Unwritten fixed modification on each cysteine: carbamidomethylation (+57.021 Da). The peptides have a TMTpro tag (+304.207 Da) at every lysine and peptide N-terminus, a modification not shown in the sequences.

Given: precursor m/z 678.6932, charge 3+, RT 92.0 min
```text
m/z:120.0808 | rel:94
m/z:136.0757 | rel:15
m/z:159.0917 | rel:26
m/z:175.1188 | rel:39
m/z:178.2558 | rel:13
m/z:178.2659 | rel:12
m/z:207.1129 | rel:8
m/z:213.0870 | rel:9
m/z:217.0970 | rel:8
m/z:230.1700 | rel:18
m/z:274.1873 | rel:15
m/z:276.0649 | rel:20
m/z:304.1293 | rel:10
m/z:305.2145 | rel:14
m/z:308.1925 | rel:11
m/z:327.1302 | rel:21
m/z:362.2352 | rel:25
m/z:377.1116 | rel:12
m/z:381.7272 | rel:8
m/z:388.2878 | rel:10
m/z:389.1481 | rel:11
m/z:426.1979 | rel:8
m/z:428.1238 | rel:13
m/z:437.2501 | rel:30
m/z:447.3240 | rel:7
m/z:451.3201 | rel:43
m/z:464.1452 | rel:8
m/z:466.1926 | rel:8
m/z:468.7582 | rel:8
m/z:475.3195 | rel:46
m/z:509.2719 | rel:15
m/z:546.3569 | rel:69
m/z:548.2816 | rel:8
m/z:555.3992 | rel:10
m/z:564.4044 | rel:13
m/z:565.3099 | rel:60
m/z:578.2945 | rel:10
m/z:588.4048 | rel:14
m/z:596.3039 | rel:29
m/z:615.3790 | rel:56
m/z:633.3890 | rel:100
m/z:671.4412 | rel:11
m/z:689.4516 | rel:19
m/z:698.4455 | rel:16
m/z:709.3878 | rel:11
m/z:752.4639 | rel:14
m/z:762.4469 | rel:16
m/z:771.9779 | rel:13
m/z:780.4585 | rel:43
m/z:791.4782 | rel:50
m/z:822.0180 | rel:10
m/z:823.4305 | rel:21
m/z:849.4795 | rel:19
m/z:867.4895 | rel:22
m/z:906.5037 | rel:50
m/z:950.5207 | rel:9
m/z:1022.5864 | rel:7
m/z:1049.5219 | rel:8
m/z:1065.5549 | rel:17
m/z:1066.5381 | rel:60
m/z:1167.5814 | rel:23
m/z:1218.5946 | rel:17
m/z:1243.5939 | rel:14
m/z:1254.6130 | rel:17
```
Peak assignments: 175.1188 = y1 +R, 274.1873 = y2 +V, 437.2501 = y3 +Y, 565.3099 = y4 +Q, 791.4782 = y6 +LI, 906.5037 = y7 +D, 1066.5381 = y8 +C, 1167.5814 = y9 +T, 1254.6130 = y10 +S, 362.2352 = b1 +G, 475.3195 = b2 +L, 546.3569 = b3 +A, 633.3890 = b4 +S, 780.4585 = b5 +F, 867.4895 = b6 +S, 1243.5939 = b9 +TCD, 548.2816 = y4-NH3, 615.3790 = b4-H2O, 762.4469 = b5-H2O, 849.4795 = b6-H2O, 950.5207 = b7-H2O, 447.3240 = a2, 752.4639 = a5, 276.0649 = internal-CD, 377.1116 = internal-TCD, 389.1481 = internal-CDL, 464.1452 = internal-STCD, 120.0808 = immonium F, 136.0757 = immonium Y, 305.2145 = intact tag
Interpretation: GLASFSTCDLIQYVR
Chance of being right: 99%
Mods: only the fixed ones
Formula: C84[13C]7H145N21[15N]2O27S
Monoisotopic mass: 2033.0577 Da
Mass error: +0.1 ppm
Share of listed intensity explained: 67%
Cleavages seen: 13 of 14
Source protein: Collagen alpha-6(VI) chain (Col6a6, Q8C6K9)
Measured neutral mass: 2033.058 Da
Probable co-eluting peptide: GM[Oxidation]SLNLEPDNVGVVVFGNDKLIK (5+), giving 451.3201 = y1, 509.2719 = b2, 564.4044 = y2, 596.3039 = b3, 709.3878 = b4, 823.4305 = b5, 1065.5549 = b7

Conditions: Organism: Mus musculus. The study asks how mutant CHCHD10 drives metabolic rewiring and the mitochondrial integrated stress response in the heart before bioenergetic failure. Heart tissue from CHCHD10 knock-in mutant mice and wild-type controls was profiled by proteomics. Sample conditions: material: heart. The protease here was trypsin. Instrument: Orbitrap Fusion Lumos, HCD.